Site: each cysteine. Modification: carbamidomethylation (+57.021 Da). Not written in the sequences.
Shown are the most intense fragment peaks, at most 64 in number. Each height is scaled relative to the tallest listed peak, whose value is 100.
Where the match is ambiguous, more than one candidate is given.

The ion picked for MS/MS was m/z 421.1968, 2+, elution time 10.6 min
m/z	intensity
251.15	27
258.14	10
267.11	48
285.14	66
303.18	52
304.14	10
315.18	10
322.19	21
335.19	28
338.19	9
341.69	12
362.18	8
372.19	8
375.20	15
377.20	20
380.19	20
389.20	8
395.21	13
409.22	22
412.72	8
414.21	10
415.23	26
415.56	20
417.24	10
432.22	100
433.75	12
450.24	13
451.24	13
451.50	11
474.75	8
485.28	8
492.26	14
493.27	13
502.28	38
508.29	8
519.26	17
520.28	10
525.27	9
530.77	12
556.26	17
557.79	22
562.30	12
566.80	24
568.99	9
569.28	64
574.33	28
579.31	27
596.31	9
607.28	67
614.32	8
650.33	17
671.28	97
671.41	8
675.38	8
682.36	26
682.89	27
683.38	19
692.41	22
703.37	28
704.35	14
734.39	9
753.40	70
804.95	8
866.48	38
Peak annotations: 258.14 -> a3+, 338.19 -> y2+, 409.22 -> y3+, 492.26 -> y4-CH4SO+, 556.26 -> y4+, 607.28 -> y5-CH4SO+, 671.28 -> y5+
Assignment: AVDM(+15.99)AYR (prob. 90%)
Molecular formula: C35H56N10O12S | Monoisotopic mass: 840.3800 Da | Precursor error: -1.1 ppm | Share of listed intensity explained: 16% | Cleavages seen: 4 of 6 | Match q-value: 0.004 | From protein: 4-vinyl reductase 4VR domain-containing protein (MXAN_6755, Q1CXK1) | Residues: 108-114 | Taxon: Myxococcus xanthus | Order not shown by the fragments: A1-V2, Y6-R7
Another precursor seems to contribute: KEHIAIHEAGR, 3+, precursor 420.90. Ions: 303.18 -> y3+, 395.21 -> b3+, 432.22 -> y4+, 508.29 -> b4+, 569.28 -> y5+, 682.36 -> y6+, 692.41 -> b6+, 753.40 -> y7+, 866.48 -> y8+

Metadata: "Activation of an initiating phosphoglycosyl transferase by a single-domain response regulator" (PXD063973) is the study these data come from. Sample: Myxococcus xanthus DK 1622. Recorded for this sample: strain: DK1622 background; material: cells. Peptides were produced with trypsin as the protease. MS instrument: Orbitrap Exploris 480 | fragmentation: HCD.